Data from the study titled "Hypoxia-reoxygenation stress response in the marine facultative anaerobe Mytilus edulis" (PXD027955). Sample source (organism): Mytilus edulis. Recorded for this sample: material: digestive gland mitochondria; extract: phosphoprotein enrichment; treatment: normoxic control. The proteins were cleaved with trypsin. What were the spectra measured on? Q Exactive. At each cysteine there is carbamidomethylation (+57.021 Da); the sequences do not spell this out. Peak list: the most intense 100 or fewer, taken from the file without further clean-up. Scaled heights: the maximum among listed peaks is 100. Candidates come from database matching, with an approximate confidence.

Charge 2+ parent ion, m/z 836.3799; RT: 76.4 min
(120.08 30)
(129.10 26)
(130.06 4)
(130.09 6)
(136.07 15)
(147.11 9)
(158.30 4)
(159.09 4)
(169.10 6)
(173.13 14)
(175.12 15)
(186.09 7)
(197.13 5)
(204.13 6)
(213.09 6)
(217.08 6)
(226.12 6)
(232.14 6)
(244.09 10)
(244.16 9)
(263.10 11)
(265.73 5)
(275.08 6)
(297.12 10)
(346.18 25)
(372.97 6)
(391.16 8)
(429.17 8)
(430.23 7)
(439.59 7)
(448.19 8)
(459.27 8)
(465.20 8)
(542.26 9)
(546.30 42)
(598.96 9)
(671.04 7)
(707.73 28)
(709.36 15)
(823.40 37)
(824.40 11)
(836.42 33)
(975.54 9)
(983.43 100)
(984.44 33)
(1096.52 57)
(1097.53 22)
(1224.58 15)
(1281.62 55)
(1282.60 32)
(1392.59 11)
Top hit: FDQGQICNYSINGR
Est. probability: 99%
Precursor mass error: -1.1 ppm
Explained intensity: 65%
Bond coverage: 12 of 13
Taxon: Mytilus edulis
Measured neutral mass: 1670.745 Da
Ions assigned: {"983.43": "y8", "1096.52": "y9", "1281.62": "y11", "546.30": "y5", "823.40": "y7", "984.44": "y8 13C", "120.08": "imm F", "346.18": "y3", "1097.53": "y9 13C", "1224.58": "y10", "175.12": "y1", "709.36": "y6", "136.07": "imm Y", "263.10": "b2", "824.40": "y7 13C", "244.09": "int. DQ", "448.19": "b4", "429.17": "int. DQGQ", "459.27": "y4", "391.16": "b3", "186.09": "int. QG", "232.14": "y2", "275.08": "int. CN"}